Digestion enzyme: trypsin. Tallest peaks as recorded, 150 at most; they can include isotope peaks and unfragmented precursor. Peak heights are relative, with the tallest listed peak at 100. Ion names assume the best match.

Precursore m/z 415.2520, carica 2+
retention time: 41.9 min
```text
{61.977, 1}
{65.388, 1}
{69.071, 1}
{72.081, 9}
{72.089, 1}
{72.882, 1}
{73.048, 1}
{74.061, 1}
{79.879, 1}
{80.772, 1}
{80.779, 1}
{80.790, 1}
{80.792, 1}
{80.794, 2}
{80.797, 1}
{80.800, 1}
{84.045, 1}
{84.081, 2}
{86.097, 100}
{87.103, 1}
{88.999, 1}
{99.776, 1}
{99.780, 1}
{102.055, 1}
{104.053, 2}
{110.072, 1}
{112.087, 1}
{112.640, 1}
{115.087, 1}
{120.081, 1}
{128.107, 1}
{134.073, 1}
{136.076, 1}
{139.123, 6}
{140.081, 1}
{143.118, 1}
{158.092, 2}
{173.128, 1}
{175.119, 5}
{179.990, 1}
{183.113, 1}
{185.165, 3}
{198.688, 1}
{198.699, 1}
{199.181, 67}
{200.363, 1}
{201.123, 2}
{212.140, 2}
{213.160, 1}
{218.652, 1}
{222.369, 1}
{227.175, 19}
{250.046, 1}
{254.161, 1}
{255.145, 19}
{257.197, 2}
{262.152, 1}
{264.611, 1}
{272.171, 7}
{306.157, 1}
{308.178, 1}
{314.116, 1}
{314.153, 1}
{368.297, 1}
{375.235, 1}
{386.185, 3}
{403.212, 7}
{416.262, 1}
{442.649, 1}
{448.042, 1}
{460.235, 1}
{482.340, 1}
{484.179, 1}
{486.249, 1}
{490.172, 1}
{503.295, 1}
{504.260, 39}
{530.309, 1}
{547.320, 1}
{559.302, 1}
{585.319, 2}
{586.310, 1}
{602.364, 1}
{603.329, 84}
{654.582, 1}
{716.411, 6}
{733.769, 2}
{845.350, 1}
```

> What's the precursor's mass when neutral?
The expression (m/z − 1.00728) × 2 evaluates to 828.489 Da.

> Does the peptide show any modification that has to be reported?
None to report.

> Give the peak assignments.
72.08: V immonium
74.06: T immonium
86.10: L/I immonium
104.05: M immonium
112.09: R-NH3 immonium
158.09: y1-NH3+
173.13: internal-VT-CO
175.12: y1+
183.11: internal-VT-H2O
185.17: internal-IV-CO
199.18: a2+
201.12: internal-VT
213.16: internal-IV
227.18: b2+
254.16: y2-H2O+
255.15: y2-NH3+
272.17: y2+
386.19: y3-NH3+
403.21: y3+
486.25: y4-H2O+
504.26: y4+
585.32: y5-H2O+
603.33: y5+
716.41: y6+

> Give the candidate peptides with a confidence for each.
LIVTMPR
Estimated confidence: 0.99

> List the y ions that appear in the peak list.
y1, y2, y3, y4, y5 and y6.

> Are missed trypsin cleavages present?
No.

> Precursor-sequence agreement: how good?
The error is +0.4 ppm relative to the theoretical m/z of 415.2518.